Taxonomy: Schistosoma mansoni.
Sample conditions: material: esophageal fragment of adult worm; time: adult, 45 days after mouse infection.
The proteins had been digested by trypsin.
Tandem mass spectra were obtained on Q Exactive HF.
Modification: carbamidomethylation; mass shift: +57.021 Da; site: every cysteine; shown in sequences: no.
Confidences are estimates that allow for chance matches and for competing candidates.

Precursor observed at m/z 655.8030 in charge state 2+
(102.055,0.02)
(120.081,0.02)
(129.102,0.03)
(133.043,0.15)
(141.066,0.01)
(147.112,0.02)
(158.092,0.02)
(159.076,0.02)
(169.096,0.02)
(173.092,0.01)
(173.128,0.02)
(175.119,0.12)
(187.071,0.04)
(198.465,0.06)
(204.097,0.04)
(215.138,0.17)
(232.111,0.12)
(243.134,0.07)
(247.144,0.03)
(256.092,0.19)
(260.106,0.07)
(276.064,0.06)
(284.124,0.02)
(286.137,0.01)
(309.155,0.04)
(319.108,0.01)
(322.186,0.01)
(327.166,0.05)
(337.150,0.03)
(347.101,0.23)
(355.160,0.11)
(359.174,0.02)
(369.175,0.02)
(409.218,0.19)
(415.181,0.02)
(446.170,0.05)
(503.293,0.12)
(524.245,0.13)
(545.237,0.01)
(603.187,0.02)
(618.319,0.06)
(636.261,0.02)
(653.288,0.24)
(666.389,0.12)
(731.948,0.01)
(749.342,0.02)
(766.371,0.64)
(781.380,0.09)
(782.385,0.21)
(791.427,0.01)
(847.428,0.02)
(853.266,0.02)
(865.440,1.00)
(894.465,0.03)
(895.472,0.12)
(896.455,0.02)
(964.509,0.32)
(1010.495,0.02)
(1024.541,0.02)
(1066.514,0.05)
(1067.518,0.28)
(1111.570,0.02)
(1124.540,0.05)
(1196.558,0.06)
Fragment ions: y1 at 175.119 | y2 at 322.186 | y3 at 409.218 | y4 at 524.245 | y5 at 653.288 | y6 at 766.371 | y7 at 865.440 | y8 at 964.509 | y9 at 1124.540 | b2 at 187.071 | b3 at 347.101 | b4 at 446.170 | b5 at 545.237 | y1-NH3 at 158.092 | y5-NH3 at 636.261 | y6-NH3 at 749.342 | y7-H2O at 847.428 | a2 at 159.076 | a3 at 319.108 | CV-CO internal at 232.111 | CV internal at 260.106 | DC internal at 276.064 | CVV internal at 359.174 | E immonium at 102.055 | F immonium at 120.081 | C(cam) immonium at 133.043
Likeliest peptide: ADCVVIEDSFR
Confidence in the match: 99%
Runners-up: none
Elemental formula: C55H87N15O20S
Calculated monoisotopic mass: 1309.5973 Da
Explained intensity: 62%
Cleavages seen: 9 of 10
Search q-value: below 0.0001
Precursor neutral mass: 1309.591 Da
Residues whose order the peaks leave open: A1-D2
Another precursor seems to contribute: LEGDIYDLSQR [z=2] - b2 at 243.134 | b4 at 415.181 | y4 at 503.293 | y5 at 618.319 | y6 at 781.380 | y7 at 894.465 | y9 at 1066.514